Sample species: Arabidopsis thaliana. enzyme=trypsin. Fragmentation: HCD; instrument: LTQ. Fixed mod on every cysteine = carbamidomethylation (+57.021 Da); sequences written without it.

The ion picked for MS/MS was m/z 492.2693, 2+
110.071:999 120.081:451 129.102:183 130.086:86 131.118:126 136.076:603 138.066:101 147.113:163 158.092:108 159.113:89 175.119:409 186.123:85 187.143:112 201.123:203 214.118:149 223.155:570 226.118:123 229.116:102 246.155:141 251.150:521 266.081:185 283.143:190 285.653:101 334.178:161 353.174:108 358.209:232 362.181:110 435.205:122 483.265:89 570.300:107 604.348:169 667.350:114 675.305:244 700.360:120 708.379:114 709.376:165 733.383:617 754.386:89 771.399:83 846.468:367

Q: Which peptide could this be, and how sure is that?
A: HLESLATGR [confident, 99%]

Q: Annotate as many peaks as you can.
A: immonium H 110.071; y1-NH3+ 158.092; y1+ 175.119; internal SL 201.123; a2+ 223.155; b2+ 251.150; b3-H2O+ 362.181; prec-H2O++ 483.265; y7+ 733.383; y8+ 846.468